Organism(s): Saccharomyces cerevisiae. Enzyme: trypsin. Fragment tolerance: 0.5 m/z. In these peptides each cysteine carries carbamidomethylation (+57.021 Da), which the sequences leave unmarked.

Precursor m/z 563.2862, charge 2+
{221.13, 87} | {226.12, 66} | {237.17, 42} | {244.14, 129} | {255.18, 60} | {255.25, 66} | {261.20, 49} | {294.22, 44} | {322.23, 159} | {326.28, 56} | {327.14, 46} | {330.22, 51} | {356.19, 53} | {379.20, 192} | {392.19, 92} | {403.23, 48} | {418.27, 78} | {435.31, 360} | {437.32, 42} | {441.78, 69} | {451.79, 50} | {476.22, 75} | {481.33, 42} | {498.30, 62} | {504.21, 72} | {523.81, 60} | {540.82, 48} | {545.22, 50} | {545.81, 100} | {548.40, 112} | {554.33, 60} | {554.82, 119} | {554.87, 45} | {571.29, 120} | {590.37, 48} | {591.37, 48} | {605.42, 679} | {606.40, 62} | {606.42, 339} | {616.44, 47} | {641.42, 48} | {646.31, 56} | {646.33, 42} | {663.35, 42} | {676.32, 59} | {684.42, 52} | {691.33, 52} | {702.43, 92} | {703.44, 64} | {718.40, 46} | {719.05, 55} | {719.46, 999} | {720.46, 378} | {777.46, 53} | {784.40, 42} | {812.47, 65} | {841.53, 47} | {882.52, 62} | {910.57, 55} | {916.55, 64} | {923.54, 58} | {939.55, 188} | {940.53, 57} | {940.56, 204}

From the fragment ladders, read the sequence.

Precursor m/z 563.2862 at 2+ works out to 1124.558 Da neutral mass.

y series, read from the C-terminus, beginning at water plus a proton (19.018):
y2 322.23: +303.21 = maybe F + R, or M(+15.99) + R; order not shown
y3 435.31: +113.08 = L/I
y4 548.40: +113.09 = L/I
y5 605.42: +57.02 = G
y6 719.46: +114.04 = N
y7 882.52: +163.06 = Y
y8 939.55: +57.03 = G
Last y -> MH+ (whole peptide): 186.02 = maybe W, or A + D, or E + G, or S + V; order not shown

Take a proton (1.007) as the start and read the b series from the N-terminus:
b 244.14: +243.13 = maybe D + K/Q, or E + N, or G + W, or R + S; order not shown
b 691.33: +447.19 = residues left unassigned
What is left from the last b ion to MH+ less water: 416.22 = residues left unassigned

So far the sequence reads [186.02]GYNGLL[303.21], with masses in place of the unread parts. I and L are not distinguished.

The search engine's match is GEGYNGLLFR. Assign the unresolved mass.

186.02 Da is GE, whose residues add up to 186.064.
303.21 Da is FR, whose residues add up to 303.170.
Total: 1124.561 Da calculated, 1124.558 Da from the precursor.

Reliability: firm
Fragment annotation: y6 (719.46); y5 (605.42); y6 13C (720.46); y3 (435.31); a4 (379.20); y8 (939.55); y2 (322.23); b3 (244.14); y4 (548.40); y6-NH3 (702.43); y3-NH3 (418.27); b5-NH3 (504.21); y7^2+ (441.78); b3-H2O (226.12); y5 13C (606.40); y7 (882.52); a9 (923.54); y8 13C (940.53); b7 (691.33); a7 (663.35)